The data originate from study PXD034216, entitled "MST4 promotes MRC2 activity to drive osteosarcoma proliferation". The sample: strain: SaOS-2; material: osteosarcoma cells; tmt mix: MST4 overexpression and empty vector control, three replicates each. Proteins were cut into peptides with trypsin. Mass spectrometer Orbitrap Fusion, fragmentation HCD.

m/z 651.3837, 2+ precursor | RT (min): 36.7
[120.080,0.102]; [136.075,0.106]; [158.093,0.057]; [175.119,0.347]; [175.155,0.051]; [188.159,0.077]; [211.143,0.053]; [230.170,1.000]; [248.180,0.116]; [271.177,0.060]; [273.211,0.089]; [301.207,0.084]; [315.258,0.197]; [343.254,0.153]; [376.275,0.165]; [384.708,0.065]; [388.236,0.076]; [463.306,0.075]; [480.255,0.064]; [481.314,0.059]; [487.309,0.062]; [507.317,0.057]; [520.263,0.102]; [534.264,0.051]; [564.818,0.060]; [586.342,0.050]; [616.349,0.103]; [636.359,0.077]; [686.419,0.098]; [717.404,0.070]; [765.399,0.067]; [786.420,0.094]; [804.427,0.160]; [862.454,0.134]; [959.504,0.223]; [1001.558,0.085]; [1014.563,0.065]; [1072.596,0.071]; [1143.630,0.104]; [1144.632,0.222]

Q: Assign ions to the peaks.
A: {"y1": 175.119, "y6": 686.419, "y9": 1001.558, "b1": 301.207, "b2": 388.236, "b3": 487.309, "b4": 616.349, "b5": 717.404, "b6": 804.427, "b8": 1014.563, "y1-NH3": 158.093, "y2-NH3": 271.177, "y4-NH3": 481.314, "b6-H2O": 786.420, "a1": 273.211, "intact tag": 230.170}

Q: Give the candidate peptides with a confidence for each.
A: (tmt)-ASVETSPLLR, confident, 99%